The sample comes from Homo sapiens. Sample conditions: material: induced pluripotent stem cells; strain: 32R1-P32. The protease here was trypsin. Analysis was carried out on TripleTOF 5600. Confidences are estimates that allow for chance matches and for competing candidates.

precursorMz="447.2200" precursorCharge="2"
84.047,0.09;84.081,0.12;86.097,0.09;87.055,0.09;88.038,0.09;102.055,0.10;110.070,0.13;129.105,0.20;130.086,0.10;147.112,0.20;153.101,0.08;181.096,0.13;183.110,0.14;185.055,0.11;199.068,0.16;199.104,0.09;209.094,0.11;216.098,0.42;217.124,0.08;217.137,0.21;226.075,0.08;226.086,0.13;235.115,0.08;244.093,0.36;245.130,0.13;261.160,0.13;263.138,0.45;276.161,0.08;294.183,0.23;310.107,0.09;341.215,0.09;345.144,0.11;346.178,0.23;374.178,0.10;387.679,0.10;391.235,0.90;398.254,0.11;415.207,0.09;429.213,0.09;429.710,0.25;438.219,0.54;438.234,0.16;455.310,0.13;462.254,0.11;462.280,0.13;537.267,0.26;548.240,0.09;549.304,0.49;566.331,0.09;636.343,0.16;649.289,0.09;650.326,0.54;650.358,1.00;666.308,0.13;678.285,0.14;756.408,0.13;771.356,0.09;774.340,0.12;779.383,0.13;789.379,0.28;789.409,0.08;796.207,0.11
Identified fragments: 147.112 [y1 +K] | 294.183 [y2 +F] | 391.235 [y3 +P] | 549.304 [y5 +SA] | 650.358 [y6 +T] | 779.383 [y7 +E] | 244.093 [b2 +NE] | 345.144 [b3 +T] | 130.086 [y1-NH3] | 226.086 [b2-H2O] | 87.055 [a1] | 216.098 [a2] | 438.219 [p-H2O^2] | 245.130 [int PF] | 84.081 [immonium K-NH3] | 102.055 [immonium E]
ID: NETSAPFK (0.99)
PTMs: none; Precursor mass error: -4.0 ppm; Bond coverage: 6 of 7; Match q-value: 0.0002; Observed mass: 892.425 Da